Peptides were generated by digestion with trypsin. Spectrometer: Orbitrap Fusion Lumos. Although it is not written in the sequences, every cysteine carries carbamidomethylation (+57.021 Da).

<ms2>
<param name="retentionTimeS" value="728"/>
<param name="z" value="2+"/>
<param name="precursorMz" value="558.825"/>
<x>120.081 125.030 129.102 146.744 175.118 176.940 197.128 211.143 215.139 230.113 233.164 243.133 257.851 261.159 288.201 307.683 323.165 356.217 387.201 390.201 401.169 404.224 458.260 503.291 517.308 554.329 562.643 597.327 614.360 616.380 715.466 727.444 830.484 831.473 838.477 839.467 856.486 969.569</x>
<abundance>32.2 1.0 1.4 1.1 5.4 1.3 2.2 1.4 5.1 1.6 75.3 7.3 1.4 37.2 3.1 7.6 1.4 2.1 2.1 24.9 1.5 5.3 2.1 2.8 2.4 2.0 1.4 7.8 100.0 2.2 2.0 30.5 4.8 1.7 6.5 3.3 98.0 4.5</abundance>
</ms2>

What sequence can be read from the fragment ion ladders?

From precursor m/z 558.825 and charge 2+, the neutral mass comes to 1115.635 Da.

y series, C-terminal end first, starting from the mass of water plus a proton (19.018):
y1 175.118: +156.100 = R
y3 404.224: +229.106 = possibly Q + T (order not shown)
y4 517.308: +113.084 = L/I
y5 614.360: +97.052 = P
y6 727.444: +113.084 = L/I
y7 856.486: +129.042 = E
y8 969.569: +113.083 = L/I
The whole peptide (MH+) lies 147.07 above the last y ion, matching F

In the b series, reading runs from the N-terminus and begins at a proton (1.007):
b2 261.159: +260.152 = possibly F + L/I (order not shown)
b3 390.201: +129.042 = E

These singly charged ions give only part of the sequence: FLELPL<229.106>R. Each L may be isoleucine.

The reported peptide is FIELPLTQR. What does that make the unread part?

229.106: TQ, 229.106 by calculation
Peptide mass: 1115.634 Da (calculated).

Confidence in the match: 0.99
Assignments: [(175.118, "y1 +R"), (404.224, "y3 +TQ"), (517.308, "y4 +L"), (614.360, "y5 +P"), (307.683, "y5++"), (727.444, "y6 +L"), (856.486, "y7 +E"), (969.569, "y8 +I"), (261.159, "b2 +FI"), (390.201, "b3 +E"), (387.201, "y3-NH3"), (838.477, "y7-H2O"), (839.467, "y7-NH3"), (233.164, "a2"), (197.128, "LT-H2O internal"), (211.143, "LP internal"), (215.139, "LT internal"), (230.113, "TQ internal"), (243.133, "IE internal"), (356.217, "IEL internal"), (120.081, "imm. F")]